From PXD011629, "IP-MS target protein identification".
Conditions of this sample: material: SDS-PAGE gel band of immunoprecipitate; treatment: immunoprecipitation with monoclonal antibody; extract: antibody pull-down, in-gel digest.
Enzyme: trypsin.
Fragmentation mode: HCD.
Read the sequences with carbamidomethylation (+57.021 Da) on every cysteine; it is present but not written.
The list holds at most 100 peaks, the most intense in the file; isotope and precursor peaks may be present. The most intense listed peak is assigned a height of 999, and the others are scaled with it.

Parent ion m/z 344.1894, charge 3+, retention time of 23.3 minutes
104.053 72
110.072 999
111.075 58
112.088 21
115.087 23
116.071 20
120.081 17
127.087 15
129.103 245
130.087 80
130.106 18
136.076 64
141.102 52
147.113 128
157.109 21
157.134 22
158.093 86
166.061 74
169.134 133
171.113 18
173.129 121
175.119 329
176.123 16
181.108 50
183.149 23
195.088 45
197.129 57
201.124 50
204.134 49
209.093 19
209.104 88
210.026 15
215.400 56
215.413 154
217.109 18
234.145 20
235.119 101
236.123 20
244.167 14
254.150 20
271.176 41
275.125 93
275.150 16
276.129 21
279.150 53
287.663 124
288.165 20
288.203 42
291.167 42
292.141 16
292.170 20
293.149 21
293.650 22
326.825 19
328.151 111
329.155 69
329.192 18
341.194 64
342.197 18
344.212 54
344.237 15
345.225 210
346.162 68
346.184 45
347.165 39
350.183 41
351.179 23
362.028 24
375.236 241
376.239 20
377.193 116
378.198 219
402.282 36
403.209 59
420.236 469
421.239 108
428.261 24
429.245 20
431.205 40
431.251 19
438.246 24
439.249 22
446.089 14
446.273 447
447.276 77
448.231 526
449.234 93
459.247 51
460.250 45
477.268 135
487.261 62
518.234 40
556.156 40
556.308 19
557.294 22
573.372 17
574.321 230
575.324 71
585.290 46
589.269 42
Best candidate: RYGAHASLR, probability 99%
Modified residues: none
Calculated monoisotopic mass: 1029.5468 Da
Error: -0.4 ppm
Bonds covered: 6 of 8
Protein's organism: Homo sapiens
Precursor neutral mass: 1029.546 Da
Order not shown by the fragments: R1-G3
Annotated peaks: 110.072 = Imm-H | 111.075 = Imm-H+i | 112.088 = Imm-R-17 | 136.076 = Imm-Y | 157.109 = y1-18 | 158.093 = y1-17 | 173.129 = SL-28 internal | 175.119 = y1 | 176.123 = y1+i | 181.108 = AH-28 internal | 201.124 = SL internal | 209.104 = AH internal | 271.176 = y2-17 | 288.203 = y2 | 293.149 = b5^2 | 375.236 = y3 | 376.239 = y3+i | 377.193 = b3 | 420.236 = a4 | 421.239 = a4+i | 428.261 = y4-18 | 429.245 = y4-17 | 431.205 = b4-17 | 446.273 = y4 | 447.276 = y4+i | 448.231 = b4 | 449.234 = b4+i | 557.294 = a5 | 585.290 = b5